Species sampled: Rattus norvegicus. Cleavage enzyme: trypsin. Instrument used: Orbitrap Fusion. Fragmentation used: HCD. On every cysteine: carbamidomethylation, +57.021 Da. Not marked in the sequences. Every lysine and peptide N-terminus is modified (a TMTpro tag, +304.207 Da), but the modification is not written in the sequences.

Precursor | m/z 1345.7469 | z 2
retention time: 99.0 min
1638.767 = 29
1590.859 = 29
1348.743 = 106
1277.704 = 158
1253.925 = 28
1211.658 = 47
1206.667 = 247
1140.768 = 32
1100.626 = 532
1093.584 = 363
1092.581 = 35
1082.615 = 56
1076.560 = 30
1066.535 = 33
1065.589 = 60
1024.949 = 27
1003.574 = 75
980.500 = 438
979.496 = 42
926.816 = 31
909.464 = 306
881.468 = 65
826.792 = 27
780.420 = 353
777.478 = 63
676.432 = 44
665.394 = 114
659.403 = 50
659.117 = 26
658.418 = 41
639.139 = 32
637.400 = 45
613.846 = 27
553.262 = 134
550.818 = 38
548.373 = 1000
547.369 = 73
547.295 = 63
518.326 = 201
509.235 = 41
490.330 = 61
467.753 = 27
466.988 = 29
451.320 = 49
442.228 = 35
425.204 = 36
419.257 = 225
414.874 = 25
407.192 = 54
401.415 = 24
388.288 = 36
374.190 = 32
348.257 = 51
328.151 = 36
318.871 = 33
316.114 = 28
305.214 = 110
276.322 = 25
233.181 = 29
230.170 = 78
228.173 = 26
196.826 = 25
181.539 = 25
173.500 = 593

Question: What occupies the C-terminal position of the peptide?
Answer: K (lysine).

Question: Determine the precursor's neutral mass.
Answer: The m/z less the proton mass (1.00728), all multiplied by 2, is 2689.479 Da.

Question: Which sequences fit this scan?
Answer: NVFDEAILAALEPPETQPK
How sure: high, 99%

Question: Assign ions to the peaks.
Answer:
ion	m/z
y(2)	548.37
y(7)	1100.63
b(6)	980.50
b(7)	1093.58
b(4)	780.42
b(5)	909.46
b(8)	1206.67
b(1)	419.26
b(2)	518.33
b(9)	1277.70
int. PPETQ	553.26
b(3)	665.39
whole tag	305.21
b(10)	1348.74
y(6)	1003.57
a(5)	881.47
y(4)	777.48
a(2)	490.33
a(7)	1065.59
y(7)-18	1082.62
y(3)-17	659.40
y(1)	451.32
y(8)-18	1211.66
a(3)	637.40
y(3)	676.43
y(3)-18	658.42
int. PPET	425.20
int. PET	328.15
b(7)-17	1076.56
b(12)	1590.86
int. DEA	316.11

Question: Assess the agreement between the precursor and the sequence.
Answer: Against the calculated m/z of 1345.7485, the error is -1.2 ppm.

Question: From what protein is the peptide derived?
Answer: Isoform 2 of Cell division control protein 42 homolog (Cdc42, Q8CFN2-2), residues 167 to 185; number of other genes with the same peptide: 1.